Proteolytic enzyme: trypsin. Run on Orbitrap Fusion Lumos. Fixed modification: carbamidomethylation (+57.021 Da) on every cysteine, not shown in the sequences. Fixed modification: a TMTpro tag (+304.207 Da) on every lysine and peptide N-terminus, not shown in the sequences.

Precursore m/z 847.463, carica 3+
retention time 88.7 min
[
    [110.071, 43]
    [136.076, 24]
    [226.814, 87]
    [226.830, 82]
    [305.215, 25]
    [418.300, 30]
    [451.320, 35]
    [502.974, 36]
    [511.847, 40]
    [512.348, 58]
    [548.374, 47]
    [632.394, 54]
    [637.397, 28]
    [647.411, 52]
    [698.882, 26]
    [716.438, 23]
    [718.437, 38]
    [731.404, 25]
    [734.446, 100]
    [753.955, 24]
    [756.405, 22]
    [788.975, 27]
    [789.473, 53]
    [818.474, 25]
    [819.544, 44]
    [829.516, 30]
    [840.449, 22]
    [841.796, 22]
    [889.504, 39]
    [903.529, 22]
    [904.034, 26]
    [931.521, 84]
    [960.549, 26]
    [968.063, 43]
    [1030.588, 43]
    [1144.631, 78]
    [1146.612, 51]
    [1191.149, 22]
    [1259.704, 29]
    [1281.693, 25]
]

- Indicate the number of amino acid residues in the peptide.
  Peptide length = 20 residues.

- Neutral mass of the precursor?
  Take the m/z, subtract 1.00728, multiply what remains by 3, and you get 2539.367 Da.

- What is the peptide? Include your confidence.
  {"VLDWAAEGLHNVSISQVELR": 0.98}

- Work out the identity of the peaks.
  - y8, 931.52
- y10, 1144.63
- b3, 632.39
- b8, 1146.61
- H immonium, 110.07
- y9, 1030.59
- b5, 889.50
- b9, 1259.70
- b6, 960.55
- b10++, 698.88
- intact tag, 305.22
- y11, 1281.69
- b4, 818.47
- y6, 731.40
- prec-NH3+++, 841.80

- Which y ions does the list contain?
  y6, y8, y9, y10 and y11.